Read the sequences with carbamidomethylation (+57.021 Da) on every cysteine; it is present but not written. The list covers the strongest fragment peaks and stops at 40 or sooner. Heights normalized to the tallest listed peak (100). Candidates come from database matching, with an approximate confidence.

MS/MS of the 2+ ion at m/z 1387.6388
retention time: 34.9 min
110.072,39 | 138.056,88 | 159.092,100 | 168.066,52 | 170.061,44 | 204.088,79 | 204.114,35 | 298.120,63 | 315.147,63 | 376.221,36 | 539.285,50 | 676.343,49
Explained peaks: 376.221 = y3 +TQK, 539.285 = y4 +Y, 676.343 = y5 +H, 315.147 = b2 +WQ, 298.120 = b2-NH3, 110.072 = imm. H, 159.092 = imm. W
Top hit: WQQGTTFTCGVMHEALHNHYTQK [possible, 60%]
Measured neutral mass: 2773.263 Da

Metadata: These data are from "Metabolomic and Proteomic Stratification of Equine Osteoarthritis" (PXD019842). The sample was sourced from Equus caballus. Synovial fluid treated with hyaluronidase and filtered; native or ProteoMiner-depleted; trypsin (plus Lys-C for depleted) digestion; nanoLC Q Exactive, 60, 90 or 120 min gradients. Sample details: material: synovial fluid; extract: native (no depletion). Proteolytic enzyme: trypsin. The instrument in this experiment was Q Exactive.